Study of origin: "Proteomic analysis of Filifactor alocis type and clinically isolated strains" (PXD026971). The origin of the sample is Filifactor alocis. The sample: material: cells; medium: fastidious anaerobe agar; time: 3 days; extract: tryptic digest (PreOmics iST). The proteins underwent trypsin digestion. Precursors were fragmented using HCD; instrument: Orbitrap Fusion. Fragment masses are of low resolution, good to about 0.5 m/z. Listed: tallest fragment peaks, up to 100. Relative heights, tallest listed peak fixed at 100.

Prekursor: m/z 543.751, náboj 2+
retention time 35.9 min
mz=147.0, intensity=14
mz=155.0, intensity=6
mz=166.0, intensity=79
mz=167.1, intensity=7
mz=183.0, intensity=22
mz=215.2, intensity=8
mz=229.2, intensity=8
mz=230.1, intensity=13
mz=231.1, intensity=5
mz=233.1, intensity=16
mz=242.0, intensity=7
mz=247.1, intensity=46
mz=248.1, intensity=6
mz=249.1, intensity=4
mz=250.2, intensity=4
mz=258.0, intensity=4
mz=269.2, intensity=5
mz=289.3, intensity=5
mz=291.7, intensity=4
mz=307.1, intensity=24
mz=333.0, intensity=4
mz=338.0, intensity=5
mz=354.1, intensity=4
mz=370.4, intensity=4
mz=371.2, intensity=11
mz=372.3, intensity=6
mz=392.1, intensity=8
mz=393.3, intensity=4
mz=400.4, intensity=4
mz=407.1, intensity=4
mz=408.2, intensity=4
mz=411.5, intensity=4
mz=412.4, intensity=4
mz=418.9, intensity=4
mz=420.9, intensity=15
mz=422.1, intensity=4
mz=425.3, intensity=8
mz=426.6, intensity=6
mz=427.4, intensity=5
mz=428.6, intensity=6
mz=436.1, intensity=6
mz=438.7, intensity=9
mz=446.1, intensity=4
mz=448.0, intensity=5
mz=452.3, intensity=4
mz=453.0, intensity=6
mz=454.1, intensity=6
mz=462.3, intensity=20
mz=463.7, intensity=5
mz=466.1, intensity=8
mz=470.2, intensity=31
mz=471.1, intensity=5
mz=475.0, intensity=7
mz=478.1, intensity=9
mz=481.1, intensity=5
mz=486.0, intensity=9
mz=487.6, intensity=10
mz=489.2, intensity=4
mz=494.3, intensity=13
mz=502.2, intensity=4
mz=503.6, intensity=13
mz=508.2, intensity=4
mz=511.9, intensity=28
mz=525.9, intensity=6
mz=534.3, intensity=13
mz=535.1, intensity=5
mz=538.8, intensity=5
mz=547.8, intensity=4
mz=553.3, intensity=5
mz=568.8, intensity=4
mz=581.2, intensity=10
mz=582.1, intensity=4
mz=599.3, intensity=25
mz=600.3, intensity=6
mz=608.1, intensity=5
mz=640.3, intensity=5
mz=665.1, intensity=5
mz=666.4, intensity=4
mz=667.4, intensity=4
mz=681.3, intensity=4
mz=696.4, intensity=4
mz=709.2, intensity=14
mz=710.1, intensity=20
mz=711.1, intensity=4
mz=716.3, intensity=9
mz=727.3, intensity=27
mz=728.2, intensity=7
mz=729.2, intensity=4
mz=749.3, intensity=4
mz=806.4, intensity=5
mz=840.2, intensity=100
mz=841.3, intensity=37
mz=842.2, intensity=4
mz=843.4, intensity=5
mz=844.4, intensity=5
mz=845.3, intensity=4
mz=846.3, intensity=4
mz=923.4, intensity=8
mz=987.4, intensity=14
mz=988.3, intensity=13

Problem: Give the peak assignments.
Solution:
- 840.2: y6+
- 247.1: b2+
- 841.3: y6+ isotope
- 470.2: y3+
- 727.3: y5+
- 599.3: y4+ or b5-H2O+
- 307.1: y2+
- 420.9: y6++
- 709.2: y5-H2O+
- 147.0: y1+
- 987.4: y7+
- 230.1: b2-NH3+
- 494.3: y7++
- 581.2: y4-H2O+
- 923.4: b7-NH3+
- 229.2: b2-H2O+
- 728.2: y5+ isotope

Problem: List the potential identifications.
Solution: VM[Oxidation]IQEYC[Carbamidomethyl]K
Confidence: confident
Close rivals: none found

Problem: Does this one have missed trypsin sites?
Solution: No, none.

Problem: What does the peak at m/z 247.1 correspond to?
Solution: mz=247.1; ion=b2+; description=the first 2 residues (VM), charge 1+